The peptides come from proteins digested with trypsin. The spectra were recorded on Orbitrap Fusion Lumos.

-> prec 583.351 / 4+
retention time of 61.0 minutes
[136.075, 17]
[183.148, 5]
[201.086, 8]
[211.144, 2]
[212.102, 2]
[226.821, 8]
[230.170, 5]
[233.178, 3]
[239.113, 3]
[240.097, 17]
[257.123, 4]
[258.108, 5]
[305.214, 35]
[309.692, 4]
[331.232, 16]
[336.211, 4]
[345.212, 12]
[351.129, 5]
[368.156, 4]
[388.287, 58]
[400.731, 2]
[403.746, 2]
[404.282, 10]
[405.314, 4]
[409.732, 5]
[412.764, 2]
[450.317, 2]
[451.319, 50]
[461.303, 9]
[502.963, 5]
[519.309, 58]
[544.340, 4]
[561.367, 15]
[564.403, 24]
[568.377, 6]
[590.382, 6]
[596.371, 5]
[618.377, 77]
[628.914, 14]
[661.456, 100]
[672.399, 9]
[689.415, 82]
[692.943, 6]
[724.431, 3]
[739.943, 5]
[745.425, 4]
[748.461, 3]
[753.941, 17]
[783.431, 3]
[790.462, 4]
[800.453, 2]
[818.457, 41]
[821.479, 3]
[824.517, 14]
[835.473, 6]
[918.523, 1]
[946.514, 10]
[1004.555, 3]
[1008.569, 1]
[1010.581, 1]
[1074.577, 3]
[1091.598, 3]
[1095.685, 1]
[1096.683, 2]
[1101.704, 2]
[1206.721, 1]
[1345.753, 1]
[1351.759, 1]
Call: (+304.21)-VDVAEQQK(+304.21)YPLK(+304.21) 0.99
Elemental formula: C88[13C]21H179N19[15N]6O29
Monoisotopic mass: 2329.3827 Da
Share of listed intensity explained: 79%
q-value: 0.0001
Precursor neutral mass: 2329.375 Da
Order taken from the database: none
What each peak is: y1 at 451.319, y2 at 564.403, y3 at 661.456, y3^2 at 331.232, y4 at 824.517, y4^2 at 412.764, y5^2 at 628.914, y6^2 at 692.943, b1 at 404.282, b2 at 519.309, b3 at 618.377, b4 at 689.415, b5 at 818.457, b6 at 946.514, b7 at 1074.577, b8^2 at 753.941, b9^2 at 835.473, y7-NH3^2 at 748.461, b5-H2O at 800.453, b8-NH3^2 at 745.425, a3 at 590.382, a5 at 790.462, a6 at 918.523, internal PL-CO at 183.148, internal AE at 201.086, internal PL at 211.144, internal EQ-H2O at 240.097, internal QQ at 257.123, internal EQ at 258.108, internal QK(+304.21) at 561.367, internal K(+304.21)Y-CO at 568.377, internal K(+304.21)Y at 596.371, internal QK(+304.21)Y at 724.431, internal QK(+304.21)YP at 821.479, imm(Y) at 136.075, tag ion at 305.214